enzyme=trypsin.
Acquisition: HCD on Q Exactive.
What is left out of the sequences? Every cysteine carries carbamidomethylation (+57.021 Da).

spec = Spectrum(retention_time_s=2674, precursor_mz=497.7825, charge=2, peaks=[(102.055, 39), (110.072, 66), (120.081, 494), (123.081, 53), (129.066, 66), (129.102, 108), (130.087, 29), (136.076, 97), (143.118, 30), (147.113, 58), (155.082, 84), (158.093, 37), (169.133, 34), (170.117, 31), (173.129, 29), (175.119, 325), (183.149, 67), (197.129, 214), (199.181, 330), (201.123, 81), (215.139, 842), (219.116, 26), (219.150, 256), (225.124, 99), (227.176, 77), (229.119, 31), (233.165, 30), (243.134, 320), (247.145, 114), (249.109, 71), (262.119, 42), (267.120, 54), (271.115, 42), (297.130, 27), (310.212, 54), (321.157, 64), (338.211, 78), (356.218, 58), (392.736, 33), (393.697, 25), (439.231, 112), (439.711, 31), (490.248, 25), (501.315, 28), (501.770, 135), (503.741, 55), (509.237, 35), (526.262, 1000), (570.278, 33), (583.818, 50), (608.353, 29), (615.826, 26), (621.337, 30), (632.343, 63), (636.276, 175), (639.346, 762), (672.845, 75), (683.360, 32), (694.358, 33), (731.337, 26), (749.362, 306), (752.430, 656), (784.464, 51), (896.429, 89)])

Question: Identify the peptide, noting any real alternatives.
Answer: {"EIIISTYR": "99%"}

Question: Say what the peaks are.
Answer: 102.055 is a1, 136.076 is Imm-Y, 158.093 is y1-NH3, 173.129 is IS-CO internal, 175.119 is y1, 199.181 is II-CO internal, 201.123 is IS internal, 215.139 is a2, 225.124 is b2-H2O, 227.176 is II internal, 243.134 is b2, 321.157 is y2-NH3, 338.211 is b3-H2O, 356.218 is b3, 439.231 is y3, 509.237 is y4-NH3, 526.262 is y4, 621.337 is y5-H2O, 639.346 is y5, 752.430 is y6

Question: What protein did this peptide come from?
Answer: Paladin (Pald1, P70261), residues 749 to 756.

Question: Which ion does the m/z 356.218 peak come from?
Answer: Peak m/z 356.218 -> b3: the first 3 residues (EII), charge 1+.